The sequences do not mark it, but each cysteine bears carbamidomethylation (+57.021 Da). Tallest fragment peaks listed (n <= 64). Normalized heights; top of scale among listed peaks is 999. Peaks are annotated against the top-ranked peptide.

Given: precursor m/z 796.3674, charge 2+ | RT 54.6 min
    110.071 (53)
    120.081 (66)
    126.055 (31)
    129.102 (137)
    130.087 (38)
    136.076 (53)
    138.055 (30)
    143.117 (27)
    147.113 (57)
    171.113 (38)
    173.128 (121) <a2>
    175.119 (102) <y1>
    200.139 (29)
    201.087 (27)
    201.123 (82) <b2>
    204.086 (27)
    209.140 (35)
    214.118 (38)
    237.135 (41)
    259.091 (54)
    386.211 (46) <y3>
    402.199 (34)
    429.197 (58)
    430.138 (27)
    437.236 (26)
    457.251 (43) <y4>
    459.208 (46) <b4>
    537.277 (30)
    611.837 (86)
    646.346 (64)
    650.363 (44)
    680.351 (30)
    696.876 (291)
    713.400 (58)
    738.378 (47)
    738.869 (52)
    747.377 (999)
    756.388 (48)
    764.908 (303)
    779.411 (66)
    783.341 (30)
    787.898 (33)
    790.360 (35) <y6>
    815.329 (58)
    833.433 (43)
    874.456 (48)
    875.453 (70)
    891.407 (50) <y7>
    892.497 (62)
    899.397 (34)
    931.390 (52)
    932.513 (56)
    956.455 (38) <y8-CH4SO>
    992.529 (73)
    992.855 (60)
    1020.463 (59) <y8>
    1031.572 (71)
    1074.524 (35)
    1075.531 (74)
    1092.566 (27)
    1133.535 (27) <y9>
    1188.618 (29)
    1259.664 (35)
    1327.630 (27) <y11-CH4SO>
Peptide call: TVEEIETWM[Oxidation]APNR
Certainty: 0.90
Modified residues: oxidation on M9; Cleavages seen: 8 of 12; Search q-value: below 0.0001; Measured neutral mass: 1590.720 Da; Order taken from the database: T1-V2, W8-M9, P11-N12

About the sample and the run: The sample under study is from Nasonia vitripennis. Proteolytic enzyme: trypsin. The instrument used was Q Exactive HF.